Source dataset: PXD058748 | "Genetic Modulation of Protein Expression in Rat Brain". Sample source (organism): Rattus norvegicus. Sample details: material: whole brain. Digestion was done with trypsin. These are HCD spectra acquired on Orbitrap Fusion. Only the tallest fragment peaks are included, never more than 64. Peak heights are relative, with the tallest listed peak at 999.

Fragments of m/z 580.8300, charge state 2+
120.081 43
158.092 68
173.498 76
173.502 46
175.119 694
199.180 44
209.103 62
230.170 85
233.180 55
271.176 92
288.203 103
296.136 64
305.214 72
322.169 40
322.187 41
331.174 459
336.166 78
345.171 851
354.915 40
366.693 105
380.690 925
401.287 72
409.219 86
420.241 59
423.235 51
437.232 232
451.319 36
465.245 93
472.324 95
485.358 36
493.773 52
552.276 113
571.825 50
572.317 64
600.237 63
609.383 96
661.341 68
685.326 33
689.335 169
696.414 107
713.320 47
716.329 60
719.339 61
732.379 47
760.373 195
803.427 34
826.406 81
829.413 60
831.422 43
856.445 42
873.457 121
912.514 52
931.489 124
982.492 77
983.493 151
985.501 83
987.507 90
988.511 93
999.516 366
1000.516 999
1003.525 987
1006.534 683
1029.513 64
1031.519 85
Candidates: {"(tmtpro)-C(cam)SHALIR": 0.99}
Chemical formula: C43[13C]7H86N14[15N]2O13S; Precursor mass error: -0.2 ppm; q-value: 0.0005; Precursor neutral mass: 1159.645 Da
Peak assignments:
120.081 43 ?
158.092 68 y1-NH3+
173.498 76 ?
173.502 46 ?
175.119 694 y1+
199.180 44 ?
209.103 62 ?
230.170 85 ?
233.180 55 ?
271.176 92 y2-NH3+
288.203 103 y2+
296.136 64 internal-SHA
305.214 72 tag ion
322.169 40 ?
322.187 41 internal-HAL
331.174 459 ?
336.166 78 ?
345.171 851 ?
354.915 40 ?
366.693 105 ?
380.690 925 b4++
401.287 72 y3+
409.219 86 internal-SHAL
420.241 59 ?
423.235 51 ?
437.232 232 b5++
451.319 36 ?
465.245 93 b1+
472.324 95 y4+
485.358 36 ?
493.773 52 b6++
552.276 113 b2+
571.825 50 precursor-H2O++
572.317 64 precursor-NH3++
600.237 63 ?
609.383 96 y5+
661.341 68 a3+
685.326 33 ?
689.335 169 b3+
696.414 107 y6+
713.320 47 ?
716.329 60 ?
719.339 61 ?
732.379 47 a4+
760.373 195 b4+
803.427 34 ?
826.406 81 ?
829.413 60 ?
831.422 43 ?
856.445 42 ?
873.457 121 b5+
912.514 52 ?
931.489 124 ?
982.492 77 ?
983.493 151 ?
985.501 83 ?
987.507 90 ?
988.511 93 ?
999.516 366 ?
1000.516 999 ?
1003.525 987 ?
1006.534 683 ?
1029.513 64 ?
1031.519 85 ?